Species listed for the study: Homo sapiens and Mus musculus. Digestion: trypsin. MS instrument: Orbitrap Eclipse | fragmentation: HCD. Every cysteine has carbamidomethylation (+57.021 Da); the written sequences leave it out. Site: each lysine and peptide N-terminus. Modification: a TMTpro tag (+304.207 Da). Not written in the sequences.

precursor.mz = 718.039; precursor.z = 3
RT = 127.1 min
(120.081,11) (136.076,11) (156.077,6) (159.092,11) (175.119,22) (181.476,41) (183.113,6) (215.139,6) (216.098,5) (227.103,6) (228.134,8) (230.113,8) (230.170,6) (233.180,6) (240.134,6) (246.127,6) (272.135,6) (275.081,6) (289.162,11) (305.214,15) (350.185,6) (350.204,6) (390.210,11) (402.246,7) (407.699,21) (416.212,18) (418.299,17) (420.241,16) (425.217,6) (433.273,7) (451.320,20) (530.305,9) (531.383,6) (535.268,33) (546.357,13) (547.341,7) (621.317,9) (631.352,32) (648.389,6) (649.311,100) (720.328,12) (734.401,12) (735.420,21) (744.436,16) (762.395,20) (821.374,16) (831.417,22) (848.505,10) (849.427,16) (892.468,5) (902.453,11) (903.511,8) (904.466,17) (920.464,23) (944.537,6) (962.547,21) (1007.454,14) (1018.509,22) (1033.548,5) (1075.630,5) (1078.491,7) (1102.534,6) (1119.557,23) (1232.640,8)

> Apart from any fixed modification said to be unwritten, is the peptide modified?
The answer is no.

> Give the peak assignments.
175.119: y1 +R
289.162: y2 +N
402.246: y3 +L
530.305: y4 +Q
631.352: y5 +T
744.436: y6 +I
904.466: y7 +C
1018.509: y8 +N
1119.557: y9 +T
1232.640: y10 +L
420.241: b1 +D
535.268: b2 +D
649.311: b3 +N
762.395: b4 +I
849.427: b5 +S
920.464: b6 +A
1033.548: b7 +L
272.135: y2-NH3
1102.534: y9-NH3
831.417: b5-H2O
902.453: b6-H2O
621.317: a3
734.401: a4
892.468: a6
215.139: internal-LT
216.098: internal-TN
228.134: internal-NI
230.113: internal-TQ
275.081: internal-NC
305.214: tag ion

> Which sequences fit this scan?
- DDNISALTNCITQLNR, very strong, 99%

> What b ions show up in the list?
b1, b2, b3, b4, b5, b6 and b7.

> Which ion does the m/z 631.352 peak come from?
m/z 631.352 corresponds to y5, i.e. the last 5 residues (TQLNR), charge 1+.

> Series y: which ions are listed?
y1, y2, y3, y4, y5, y6, y7, y8, y9 and y10.